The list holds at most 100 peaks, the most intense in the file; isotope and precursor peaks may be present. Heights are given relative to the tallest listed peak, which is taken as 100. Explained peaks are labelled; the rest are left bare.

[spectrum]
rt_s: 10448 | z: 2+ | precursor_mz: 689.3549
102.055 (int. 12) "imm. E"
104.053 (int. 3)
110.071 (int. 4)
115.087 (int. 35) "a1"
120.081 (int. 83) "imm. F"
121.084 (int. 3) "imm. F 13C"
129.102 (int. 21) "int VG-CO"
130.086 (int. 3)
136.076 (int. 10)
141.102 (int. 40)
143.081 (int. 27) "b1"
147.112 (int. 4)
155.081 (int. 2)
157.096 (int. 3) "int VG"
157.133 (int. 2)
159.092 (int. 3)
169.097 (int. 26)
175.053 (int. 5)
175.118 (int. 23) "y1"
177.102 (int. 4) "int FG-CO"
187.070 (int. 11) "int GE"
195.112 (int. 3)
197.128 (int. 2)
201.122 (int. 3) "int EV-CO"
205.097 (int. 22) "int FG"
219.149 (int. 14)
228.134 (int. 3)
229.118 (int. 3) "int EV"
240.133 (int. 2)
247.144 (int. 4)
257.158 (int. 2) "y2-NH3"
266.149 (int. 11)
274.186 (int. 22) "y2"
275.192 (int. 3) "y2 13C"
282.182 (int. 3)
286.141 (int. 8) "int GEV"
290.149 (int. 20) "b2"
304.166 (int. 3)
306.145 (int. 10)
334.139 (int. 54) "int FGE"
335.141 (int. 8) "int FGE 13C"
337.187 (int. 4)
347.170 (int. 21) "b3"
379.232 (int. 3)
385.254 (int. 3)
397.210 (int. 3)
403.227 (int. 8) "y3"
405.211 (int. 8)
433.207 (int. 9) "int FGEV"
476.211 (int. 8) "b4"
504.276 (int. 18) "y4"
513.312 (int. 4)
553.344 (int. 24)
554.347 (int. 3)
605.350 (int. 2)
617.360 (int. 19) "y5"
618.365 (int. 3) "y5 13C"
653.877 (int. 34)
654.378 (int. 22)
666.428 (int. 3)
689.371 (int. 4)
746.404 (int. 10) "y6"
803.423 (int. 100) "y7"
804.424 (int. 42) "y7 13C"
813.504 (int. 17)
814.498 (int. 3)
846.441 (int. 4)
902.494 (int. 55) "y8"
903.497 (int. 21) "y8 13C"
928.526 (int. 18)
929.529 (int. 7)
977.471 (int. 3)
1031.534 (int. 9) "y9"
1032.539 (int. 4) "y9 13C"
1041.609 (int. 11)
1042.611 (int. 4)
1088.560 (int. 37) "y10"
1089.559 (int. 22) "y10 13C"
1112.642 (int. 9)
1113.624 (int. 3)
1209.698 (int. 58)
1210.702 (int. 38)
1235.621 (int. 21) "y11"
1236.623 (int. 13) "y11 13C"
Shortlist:
1) (+43.01)-VFGEVGEITEVR: 85%
Formula: C60H96N16O21
Explained intensity: 64%
Backbone bonds with an ion: 11 of 11

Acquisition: Proteolysis: trypsin. Instrument | Q Exactive.